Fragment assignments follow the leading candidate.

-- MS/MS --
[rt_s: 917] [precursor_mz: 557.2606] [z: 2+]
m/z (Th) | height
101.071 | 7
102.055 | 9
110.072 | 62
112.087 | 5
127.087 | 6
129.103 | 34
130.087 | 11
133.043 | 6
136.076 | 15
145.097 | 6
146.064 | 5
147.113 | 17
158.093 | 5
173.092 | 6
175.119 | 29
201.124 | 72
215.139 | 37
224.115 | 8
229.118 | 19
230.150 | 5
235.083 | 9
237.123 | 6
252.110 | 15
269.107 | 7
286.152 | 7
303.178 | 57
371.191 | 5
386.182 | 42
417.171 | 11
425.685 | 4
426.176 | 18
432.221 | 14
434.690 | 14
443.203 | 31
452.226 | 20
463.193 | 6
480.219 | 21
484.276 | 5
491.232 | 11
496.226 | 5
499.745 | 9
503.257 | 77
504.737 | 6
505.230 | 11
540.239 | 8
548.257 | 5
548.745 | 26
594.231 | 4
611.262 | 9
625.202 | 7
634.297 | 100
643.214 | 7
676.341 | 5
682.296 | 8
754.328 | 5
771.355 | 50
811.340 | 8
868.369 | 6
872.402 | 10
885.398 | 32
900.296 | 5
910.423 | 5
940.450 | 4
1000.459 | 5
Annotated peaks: 634.30 y5; 503.26 y4; 201.12 a2; 110.07 imm. H; 303.18 y2; 771.36 y6; 386.18 y6²⁺; 885.40 y7; 443.20 y7²⁺; 175.12 y1; 548.75 p-NH3²⁺; 480.22 b4; 452.23 a4; 229.12 b2; 252.11 internal-NH; 432.22 y3; 434.69 y7-NH3²⁺; 491.23 y8-NH3²⁺; 102.06 imm. E; 611.26 b5; 499.75 y8²⁺; 682.30 b6; 224.12 internal-NH-CO; 811.34 b7; 101.07 imm. Q; 286.15 y2-NH3; 269.11 internal-HM; 463.19 b4-NH3; 868.37 y7-NH3; 158.09 y1-NH3; 754.33 y6-NH3; 548.26 p-H2O²⁺; 112.09 imm. R-NH3; 594.23 b5-NH3
Assignment: DLNHMAEQR
Assignment confidence: firm
Alternative assignments: none close
Mods: none; Formula: C44H72N16O16S; Share of listed intensity explained: 74%; Bond coverage: 8 of 8; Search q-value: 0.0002; Observed mass: 1112.507 Da; Residues whose order the peaks leave open: none

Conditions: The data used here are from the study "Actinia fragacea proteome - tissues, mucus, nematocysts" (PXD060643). Sample origin: Actinia fragacea. The protease here was trypsin. Setup: Q Exactive HF, HCD.